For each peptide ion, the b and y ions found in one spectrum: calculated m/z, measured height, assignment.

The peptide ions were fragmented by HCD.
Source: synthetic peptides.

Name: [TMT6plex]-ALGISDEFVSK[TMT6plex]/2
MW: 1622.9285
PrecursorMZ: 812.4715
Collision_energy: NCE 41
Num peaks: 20
301.207 100 b1
376.276 31 y1
414.291 44 b2
463.308 56 y2
471.313 80 b3
562.376 21 y3
584.397 25 b4
671.429 9 b5
709.445 16 y4
786.456 42 b6
838.487 14 y5
915.498 29 b7
953.514 5 y6
1040.546 11 y7
1062.567 14 b8
1153.630 2 y8
1161.635 4 b9
1210.652 5 y9
1248.667 2 b10
1323.736 2 y10

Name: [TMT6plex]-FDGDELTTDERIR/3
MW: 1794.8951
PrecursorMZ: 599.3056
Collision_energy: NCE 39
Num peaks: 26
175.119 40 y1
222.656 15 y3^2
287.177 49 y4^2
288.203 17 y2
344.690 2 y5^2
377.239 10 b1
395.214 2 y6^2
444.304 4 y3
445.738 4 y7^2
492.266 30 b2
502.280 4 y8^2
549.287 16 b3
566.801 7 y9^2
573.347 10 y4
652.826 6 y11^2
664.314 100 b4
688.374 4 y5
710.339 1 y12^2
754.857 1 b11^2
789.421 3 y6
793.357 49 b5
811.399 2 b12^2
890.469 4 y7
906.441 6 b6
1007.488 1 b7
1223.563 2 b9

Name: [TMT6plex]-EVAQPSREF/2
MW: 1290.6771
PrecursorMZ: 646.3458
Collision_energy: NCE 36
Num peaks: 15
166.086 5 y1
295.129 2 y2
359.213 42 b1
451.230 3 y3
458.281 31 b2
499.285 20 b7^2
529.318 48 b3
538.262 2 y4
563.806 11 b8^2
635.315 27 y5
657.377 100 b4
763.373 6 y6
834.410 24 y7
841.462 11 b6
933.479 36 y8

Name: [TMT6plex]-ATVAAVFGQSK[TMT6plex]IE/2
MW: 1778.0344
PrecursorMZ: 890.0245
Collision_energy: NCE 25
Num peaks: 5
742.466 1 b6
759.956 2 b11^2
816.498 3 b12^2
889.534 11 b7
890.514 100 y6

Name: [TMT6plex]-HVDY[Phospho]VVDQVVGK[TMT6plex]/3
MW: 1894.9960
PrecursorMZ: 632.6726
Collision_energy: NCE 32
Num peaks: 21
266.686 3 y3^2
291.166 1 b3^2
367.229 2 b1
376.276 21 y1
412.681 58 b4^2
433.297 76 y2
462.215 64 b5^2
466.298 4 b2
511.749 17 b6^2
532.366 100 y3
569.263 45 b7^2
581.324 4 b3
631.434 21 y4
682.826 7 b9^2
759.493 3 y5
824.354 12 b4
874.520 5 y6
923.423 23 b5
1022.491 14 b6
1137.518 13 b7
1265.577 4 b8

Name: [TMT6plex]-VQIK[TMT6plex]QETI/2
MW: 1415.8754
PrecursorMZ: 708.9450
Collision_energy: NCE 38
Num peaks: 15
132.102 2 y1
233.150 6 y2
329.239 83 b1
457.297 67 b2
464.323 41 b4^2
490.251 1 y4
528.352 38 b5^2
570.381 32 b3
592.874 100 b6^2
643.398 44 b7^2
847.509 29 y5
927.639 3 b4
960.593 15 y6
1055.698 1 b5
1088.651 30 y7